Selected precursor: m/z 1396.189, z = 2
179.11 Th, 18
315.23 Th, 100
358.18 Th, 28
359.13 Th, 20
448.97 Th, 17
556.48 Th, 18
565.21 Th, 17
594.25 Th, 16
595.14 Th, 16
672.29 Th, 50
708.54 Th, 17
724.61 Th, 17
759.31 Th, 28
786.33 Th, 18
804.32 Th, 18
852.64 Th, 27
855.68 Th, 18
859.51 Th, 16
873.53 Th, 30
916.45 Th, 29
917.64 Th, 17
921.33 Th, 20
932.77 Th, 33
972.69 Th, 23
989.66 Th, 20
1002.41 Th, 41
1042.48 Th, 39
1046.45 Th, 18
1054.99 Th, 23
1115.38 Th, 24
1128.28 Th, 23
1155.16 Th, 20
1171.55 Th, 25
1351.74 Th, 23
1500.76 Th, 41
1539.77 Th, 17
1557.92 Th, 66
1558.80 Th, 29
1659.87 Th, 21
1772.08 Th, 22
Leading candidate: ESGLELDEFLTGPTAMAISSADAVAPAK, 90%
PTMs: none
Molecular formula: C121H195N29O44S
Monoisotopic mass: 2790.3633 Da
Matched intensity: 40%
Backbone bonds with an ion: 7 of 27
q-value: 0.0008
Organism: Ruminiclostridium cellulolyticum
Precursor neutral mass: 2790.363 Da
Residues the ladder does not order: E1-E8, L10-T11, P13-I18, S19-D22, A23-A25, P26-K28
Ion assignments: y3 (315.23); y6 (556.48); y8-18 (724.61); b8 (873.53); y10 (916.45); y10 13C (917.64); b9-18 (1002.41); y16 (1500.76); y17-18 (1539.77); y17 (1557.92); y17 13C (1558.80); y19 (1772.08)

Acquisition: Conditions of this sample: organism: Ruminiclostridium cellulolyticum + Desulfovibrio vulgaris + Methanospirillum hungatei + Methanosaeta concilii; strain: H10 + Hildenborough + JF-1 + GP6; material: cells (quad-culture cell pellet); medium: modified VM medium with 10 g/L cellulose. Proteins were proteolysed with trypsin. Spectra were recorded on LTQ Orbitrap Elite using HCD fragmentation. Fragment tolerance: 0.5 m/z.